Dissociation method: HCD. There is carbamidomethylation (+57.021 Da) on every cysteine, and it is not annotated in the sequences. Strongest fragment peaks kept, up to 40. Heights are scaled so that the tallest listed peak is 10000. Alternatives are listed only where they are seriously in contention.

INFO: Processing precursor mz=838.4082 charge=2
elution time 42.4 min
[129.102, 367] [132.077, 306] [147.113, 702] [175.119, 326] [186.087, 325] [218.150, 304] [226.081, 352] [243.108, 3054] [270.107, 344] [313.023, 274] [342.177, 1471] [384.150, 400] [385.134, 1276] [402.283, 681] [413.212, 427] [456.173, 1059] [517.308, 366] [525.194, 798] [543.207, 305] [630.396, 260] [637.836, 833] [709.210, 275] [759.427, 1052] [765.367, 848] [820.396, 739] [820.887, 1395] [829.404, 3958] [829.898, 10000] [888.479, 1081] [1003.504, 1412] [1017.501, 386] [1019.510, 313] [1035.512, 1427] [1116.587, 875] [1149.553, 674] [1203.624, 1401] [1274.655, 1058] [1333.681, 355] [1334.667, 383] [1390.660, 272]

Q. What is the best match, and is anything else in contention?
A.
#1 QGTDASLDEELDRVK (very strong, 99%)

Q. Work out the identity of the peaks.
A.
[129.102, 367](y1-H2O) [132.077, 306](?) [147.113, 702](y1) [175.119, 326](?) [186.087, 325](b2) [218.150, 304](?) [226.081, 352](?) [243.108, 3054](?) [270.107, 344](b3-NH3) [313.023, 274](?) [342.177, 1471](?) [384.150, 400](b4-H2O) [385.134, 1276](b4-NH3) [402.283, 681](y3) [413.212, 427](?) [456.173, 1059](b5-NH3) [517.308, 366](y4) [525.194, 798](?) [543.207, 305](b6-NH3) [630.396, 260](y5) [637.836, 833](y11++) [709.210, 275](?) [759.427, 1052](?) [765.367, 848](?) [820.396, 739](?) [820.887, 1395](?) [829.404, 3958](precursor-H2O++) [829.898, 10000](precursor-NH3++) [888.479, 1081](y7) [1003.504, 1412](y8) [1017.501, 386](?) [1019.510, 313](?) [1035.512, 1427](?) [1116.587, 875](y9) [1149.553, 674](?) [1203.624, 1401](y10) [1274.655, 1058](y11) [1333.681, 355](?) [1334.667, 383](?) [1390.660, 272](?)

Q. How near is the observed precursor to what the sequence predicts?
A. Using the theoretical m/z of 838.4103, one obtains an error of -2.5 ppm.